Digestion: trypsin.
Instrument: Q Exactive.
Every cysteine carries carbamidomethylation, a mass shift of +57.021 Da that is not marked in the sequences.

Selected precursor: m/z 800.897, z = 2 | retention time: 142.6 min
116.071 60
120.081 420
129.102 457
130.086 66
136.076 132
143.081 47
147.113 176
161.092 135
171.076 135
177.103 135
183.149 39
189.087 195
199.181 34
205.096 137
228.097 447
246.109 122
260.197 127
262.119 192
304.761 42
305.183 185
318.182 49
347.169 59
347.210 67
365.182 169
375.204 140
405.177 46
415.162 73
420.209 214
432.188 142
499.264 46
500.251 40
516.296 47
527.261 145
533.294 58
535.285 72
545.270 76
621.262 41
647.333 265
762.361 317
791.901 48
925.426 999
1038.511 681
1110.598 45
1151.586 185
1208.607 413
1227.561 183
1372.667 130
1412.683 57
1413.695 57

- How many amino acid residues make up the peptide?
  The peptide has 15 residues.

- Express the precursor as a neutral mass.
  Applying (m/z − 1.00728) × 2 yields 1599.779 Da.

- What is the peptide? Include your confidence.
  STGFGLIYDNLDSAK (99%)

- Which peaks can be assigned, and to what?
  120.081 Imm-F
129.102 y1-H2O
130.086 y1-NH3
136.076 Imm-Y
147.113 y1
161.092 a2
171.076 b2-H2O
177.103 int(GF-CO)
189.087 b2
205.096 int(GF)
228.097 b3-H2O
246.109 b3
262.119 int(GFG)
305.183 y3
318.182 int(FGL)
375.204 int(GFGL)
420.209 y4
432.188 b5-H2O
533.294 y5
545.270 b6-H2O
647.333 y6
762.361 y7
925.426 y8
1038.511 y9
1151.586 y10
1208.607 y11

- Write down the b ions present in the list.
  b2 and b3.

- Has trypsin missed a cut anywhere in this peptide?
  No.

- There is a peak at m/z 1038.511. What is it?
  The peak at m/z 1038.511 is the ion y9, which here means the last 9 residues (IYDNLDSAK), charge 1+.